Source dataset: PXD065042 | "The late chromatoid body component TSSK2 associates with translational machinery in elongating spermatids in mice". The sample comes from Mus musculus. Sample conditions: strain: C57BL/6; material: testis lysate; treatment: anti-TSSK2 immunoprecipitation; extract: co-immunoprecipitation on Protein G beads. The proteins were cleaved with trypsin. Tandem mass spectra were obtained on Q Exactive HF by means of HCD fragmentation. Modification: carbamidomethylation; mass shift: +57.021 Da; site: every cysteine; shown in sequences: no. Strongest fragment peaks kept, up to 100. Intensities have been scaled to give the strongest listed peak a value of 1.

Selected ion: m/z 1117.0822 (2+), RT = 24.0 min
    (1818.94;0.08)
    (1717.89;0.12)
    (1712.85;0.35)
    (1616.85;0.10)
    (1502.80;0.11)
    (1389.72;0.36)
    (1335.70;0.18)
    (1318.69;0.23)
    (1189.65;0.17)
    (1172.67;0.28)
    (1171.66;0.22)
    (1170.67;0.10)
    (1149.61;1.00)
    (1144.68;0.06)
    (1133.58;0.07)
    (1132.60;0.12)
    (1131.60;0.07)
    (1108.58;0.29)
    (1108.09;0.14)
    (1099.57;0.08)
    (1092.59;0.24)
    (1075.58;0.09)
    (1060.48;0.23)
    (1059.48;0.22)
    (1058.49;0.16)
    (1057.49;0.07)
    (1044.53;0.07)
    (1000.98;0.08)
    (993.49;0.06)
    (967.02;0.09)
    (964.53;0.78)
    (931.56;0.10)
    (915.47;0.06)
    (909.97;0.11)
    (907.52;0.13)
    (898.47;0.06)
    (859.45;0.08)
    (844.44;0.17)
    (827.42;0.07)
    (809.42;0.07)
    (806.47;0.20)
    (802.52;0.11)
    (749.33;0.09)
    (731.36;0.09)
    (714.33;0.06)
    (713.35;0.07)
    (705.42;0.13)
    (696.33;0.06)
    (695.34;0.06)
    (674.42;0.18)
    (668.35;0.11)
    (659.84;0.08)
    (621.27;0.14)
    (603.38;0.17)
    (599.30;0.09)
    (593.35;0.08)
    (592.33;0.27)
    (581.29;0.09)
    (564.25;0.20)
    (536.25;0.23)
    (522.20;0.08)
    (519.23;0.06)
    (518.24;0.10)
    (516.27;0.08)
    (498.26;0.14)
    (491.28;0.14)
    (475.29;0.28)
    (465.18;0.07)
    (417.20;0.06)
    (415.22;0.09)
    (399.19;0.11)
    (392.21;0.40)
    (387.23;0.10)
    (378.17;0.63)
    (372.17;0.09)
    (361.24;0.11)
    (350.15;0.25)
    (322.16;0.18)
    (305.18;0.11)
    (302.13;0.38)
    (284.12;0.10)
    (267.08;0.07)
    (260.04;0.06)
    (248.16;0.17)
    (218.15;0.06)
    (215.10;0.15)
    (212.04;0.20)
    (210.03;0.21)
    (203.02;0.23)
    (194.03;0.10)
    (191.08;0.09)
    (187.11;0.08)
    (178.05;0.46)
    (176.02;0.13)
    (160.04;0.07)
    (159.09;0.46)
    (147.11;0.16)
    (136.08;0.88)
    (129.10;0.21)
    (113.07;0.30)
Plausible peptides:
- VSDLTTNLAEEEEKAKNLTK, 0.99
PTMs: none
Elemental formula: C94H161N25O37
Calculated mass: 2232.1485 Da
Error: +0.6 ppm
Backbone bonds with an ion: 17 of 19
Residues the ladder does not order: V1-S2
Peak annotations:
* 302.13 = b3
* 1389.72 = y12
* 1108.58 = precursor-NH3++
* 475.29 = y4
* 1318.69 = y11
* 129.10 = y1-H2O
* 674.42 = y6
* 248.16 = y2
* 1189.65 = y10
* 603.38 = y5
* 844.44 = b8
* 147.11 = y1
* 1108.09 = precursor-H2O++
* 498.26 = b5-H2O
* 1717.89 = y15
* 802.52 = y7
* 909.97 = y16++
* 361.24 = y3
* 1502.80 = y13
* 387.23 = a4
* 1616.85 = y14
* 284.12 = b3-H2O
* 931.56 = y8
* 415.22 = b4
* 731.36 = b7
* 599.30 = b6-H2O
* 859.45 = y15++
* 187.11 = b2
* 516.27 = b5
* 1818.94 = y16
* 659.84 = y11++
* 1044.53 = b10
* 713.35 = b7-H2O
* 827.42 = b8-NH3
* 714.33 = b7-NH3
* 915.47 = b9
* 993.49 = b18++
* 898.47 = b9-NH3
* 417.20 = int SDLT